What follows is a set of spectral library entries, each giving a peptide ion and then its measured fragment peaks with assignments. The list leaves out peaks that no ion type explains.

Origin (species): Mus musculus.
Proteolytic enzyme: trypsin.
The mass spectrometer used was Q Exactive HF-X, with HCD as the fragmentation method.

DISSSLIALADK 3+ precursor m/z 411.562
86.097 999 L/I immonium
88.040 27 a(1)
129.102 104 y(1)-18
147.113 211 y(1)
157.133 111 internal IA-28
185.128 157 internal IA
201.123 715 a(2)
229.118 161 b(2)
262.140 245 y(2)
316.150 58 b(3)
333.177 253 y(3)
446.261 187 y(4)
472.204 61 b(5)-18
517.299 323 y(5)
603.299 33 b(6)
1004.553 31 y(10)
Reliability: 99%

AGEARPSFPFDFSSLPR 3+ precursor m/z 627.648
175.119 184 y(1)
255.145 210 y(2)-17
360.155 435 internal PFD
457.236 195 b(9)^2+
472.288 347 y(4)
485.248 130 b(5)
533.274 97 y(9)^2+
559.319 627 y(5)
669.328 126 b(7)
706.386 550 y(6)
788.402 522 a(8)
816.398 999 b(8)
821.414 733 y(7)
968.480 316 y(8)
1065.538 145 y(9)
1175.549 203 b(11)
Reliability: 99%

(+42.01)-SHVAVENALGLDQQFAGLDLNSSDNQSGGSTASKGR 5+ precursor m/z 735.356
267.109 142 b(2)
286.140 153 internal GLD
357.177 96 internal LDQ
366.178 222 b(3)
372.151 128 internal DQQ
387.165 81 internal NQSG
390.190 96 b(7)^2+
425.706 191 b(8)^2+
437.214 322 b(4)
447.270 89 y(4)
536.284 337 b(5)
665.325 286 b(6)
676.313 228 y(14)^2+
719.830 339 y(15)^2+
776.851 495 y(16)^2+
779.368 563 b(7)
820.428 213 y(9)
833.393 297 y(17)^2+
850.406 999 b(8)
890.906 368 y(18)^2+
907.461 302 y(10)
975.962 456 y(20)^2+
1011.480 379 y(21)^2+
1020.511 329 b(10)
1085.015 248 y(22)^2+
1133.587 103 b(11)
1140.536 113 y(23)-17^2+
1149.558 197 y(12)
1248.624 66 b(12)
Reliability: 99%